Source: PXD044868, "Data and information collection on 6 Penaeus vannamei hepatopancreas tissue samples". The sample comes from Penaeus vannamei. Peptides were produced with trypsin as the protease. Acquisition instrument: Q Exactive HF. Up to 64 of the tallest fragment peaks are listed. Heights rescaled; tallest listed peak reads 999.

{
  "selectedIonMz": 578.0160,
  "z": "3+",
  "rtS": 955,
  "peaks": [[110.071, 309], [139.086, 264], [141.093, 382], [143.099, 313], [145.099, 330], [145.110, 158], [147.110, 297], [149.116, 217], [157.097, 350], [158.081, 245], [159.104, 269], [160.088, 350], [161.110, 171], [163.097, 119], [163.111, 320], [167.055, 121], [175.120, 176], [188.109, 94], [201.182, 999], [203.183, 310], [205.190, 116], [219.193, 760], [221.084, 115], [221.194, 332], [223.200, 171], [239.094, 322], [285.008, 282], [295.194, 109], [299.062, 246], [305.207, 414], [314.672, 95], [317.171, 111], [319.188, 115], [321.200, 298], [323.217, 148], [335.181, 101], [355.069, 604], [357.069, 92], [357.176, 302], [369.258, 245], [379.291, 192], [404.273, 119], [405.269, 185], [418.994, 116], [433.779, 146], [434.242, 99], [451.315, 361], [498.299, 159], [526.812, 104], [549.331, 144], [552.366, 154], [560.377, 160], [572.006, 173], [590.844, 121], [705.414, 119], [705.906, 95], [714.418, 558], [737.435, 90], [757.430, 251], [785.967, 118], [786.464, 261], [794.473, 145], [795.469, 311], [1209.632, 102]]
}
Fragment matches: 451.315: y1 +K(itraq8); 552.366: y2 +T; 737.435: y4 +GQ; 369.258: b1^2 +(itraq8)-K(itraq8); 433.779: b2^2 +E; 498.299: b3^2 +E; 526.812: b4^2 +G; 590.844: b5^2 +Q; 572.006: prec-H2O^3
Proposed peptide: (itraq8)-K(itraq8)EEGQTK(itraq8)
ID confidence: 0.90
Next best: none in contention
Modifications: an iTRAQ 8-plex tag on the N-terminus, an iTRAQ 8-plex tag on K1 and an iTRAQ 8-plex tag on K7
Calculated mass: 1731.0295 Da
Error: -1.9 ppm
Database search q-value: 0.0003
From protein: MOG interacting and ectopic P-granules protein 1 (C7M84_005941, A0A3R7QRH0)
Protein's organism: Penaeus vannamei